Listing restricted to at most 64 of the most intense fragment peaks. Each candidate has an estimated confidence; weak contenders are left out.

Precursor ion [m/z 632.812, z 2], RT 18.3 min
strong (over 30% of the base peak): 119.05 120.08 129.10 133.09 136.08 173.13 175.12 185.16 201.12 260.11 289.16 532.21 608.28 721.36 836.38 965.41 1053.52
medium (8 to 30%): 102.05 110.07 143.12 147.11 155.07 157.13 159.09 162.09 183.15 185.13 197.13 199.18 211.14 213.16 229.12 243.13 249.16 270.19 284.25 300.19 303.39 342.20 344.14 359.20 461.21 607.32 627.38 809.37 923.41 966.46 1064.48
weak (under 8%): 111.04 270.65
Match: SLVEDLFGDNR
Assignment confidence: almost certain
Mods: none; Elemental formula: C54H85N15O20; Measured neutral mass: 1263.609 Da; Residues the ladder does not order: S1-L2, G8-D9
Interpreted peaks:
175.12: y1
289.16: y2
461.21: y4
608.28: y5
721.36: y6
836.38: y7
965.41: y8
1064.48: y9
201.12: b2
300.19: b3
173.13: a2
185.16: int. LV-CO
213.16: int. LV
229.12: int. VE
342.20: int. LVE
344.14: int. VED
102.05: immonium E
120.08: immonium F

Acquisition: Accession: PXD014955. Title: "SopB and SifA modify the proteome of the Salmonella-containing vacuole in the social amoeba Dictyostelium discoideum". The study's record names Dictyostelium discoideum and Salmonella enterica subsp. enterica serovar Typhimurium str. 14028S. Conditions of this sample: fraction: gel slice 2. The protease used was trypsin. Acquired on Q Exactive with HCD.